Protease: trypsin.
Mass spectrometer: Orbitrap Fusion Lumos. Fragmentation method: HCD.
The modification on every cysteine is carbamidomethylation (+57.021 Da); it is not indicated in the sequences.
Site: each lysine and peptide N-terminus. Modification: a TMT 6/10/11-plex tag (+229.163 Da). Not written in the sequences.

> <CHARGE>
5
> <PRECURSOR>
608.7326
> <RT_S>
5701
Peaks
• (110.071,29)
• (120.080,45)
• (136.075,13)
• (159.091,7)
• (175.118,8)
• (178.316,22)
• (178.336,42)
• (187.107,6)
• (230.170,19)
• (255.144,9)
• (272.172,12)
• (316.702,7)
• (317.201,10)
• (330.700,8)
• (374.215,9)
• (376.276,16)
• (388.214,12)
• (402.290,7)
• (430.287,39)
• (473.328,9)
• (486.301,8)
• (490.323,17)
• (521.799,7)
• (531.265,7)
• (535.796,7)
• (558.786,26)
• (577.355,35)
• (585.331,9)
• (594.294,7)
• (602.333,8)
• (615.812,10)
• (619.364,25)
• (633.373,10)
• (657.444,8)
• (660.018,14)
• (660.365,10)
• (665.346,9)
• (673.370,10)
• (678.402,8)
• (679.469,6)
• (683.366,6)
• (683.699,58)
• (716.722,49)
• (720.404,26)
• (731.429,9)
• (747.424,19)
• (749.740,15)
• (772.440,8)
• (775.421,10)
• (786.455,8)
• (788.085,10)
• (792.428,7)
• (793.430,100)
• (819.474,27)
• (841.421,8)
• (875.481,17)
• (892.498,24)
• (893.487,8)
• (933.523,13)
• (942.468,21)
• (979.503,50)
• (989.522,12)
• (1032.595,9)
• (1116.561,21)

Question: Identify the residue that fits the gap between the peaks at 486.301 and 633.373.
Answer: Gap of 147.072 observed, consistent with residue mass 147.068 for phenylalanine (F).

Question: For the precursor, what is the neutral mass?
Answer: (m/z − 1.00728) × 5 = 3038.627 Da.

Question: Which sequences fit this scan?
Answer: SLFTDVVAEKDLFHCVSFTLPR
Confidence in the match: 99%

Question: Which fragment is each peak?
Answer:
m/z 110.071: Imm-H
m/z 120.080: Imm-F
m/z 175.118: y1
m/z 187.107: internal VS
m/z 230.170: cleaved tag
m/z 255.144: y2-NH3
m/z 272.172: y2
m/z 317.201: b1
m/z 402.290: a2
m/z 430.287: b2
m/z 486.301: y4
m/z 558.786: y9²⁺
m/z 577.355: b3
m/z 602.333: internal EKD
m/z 633.373: y5
m/z 660.018: y14³⁺
m/z 673.370: internal AEKD
m/z 678.402: b4
m/z 683.699: y15³⁺
m/z 716.722: y16³⁺
m/z 720.404: y6
m/z 749.740: y17³⁺
m/z 775.421: b5-H2O
m/z 788.085: y18³⁺
m/z 793.430: b5
m/z 819.474: y7
m/z 892.498: b6
m/z 979.503: y8
m/z 989.522: y14²⁺
m/z 1116.561: y9

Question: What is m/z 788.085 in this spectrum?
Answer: The ion observed at m/z 788.085 is y18³⁺. It represents the last 18 residues (DVVAEKDLFHCVSFTLPR), charge 3+.

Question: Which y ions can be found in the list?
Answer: y1, y2, y4, y5, y6, y7, y8, y9, y14, y15, y16, y17 and y18.

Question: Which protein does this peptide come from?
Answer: Alpha-2-macroglobulin (A2M, Q7SIH1, Bos taurus), residues 72 to 93.

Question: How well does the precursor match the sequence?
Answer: The deviation from the calculated m/z of 608.7334 is -1.3 ppm.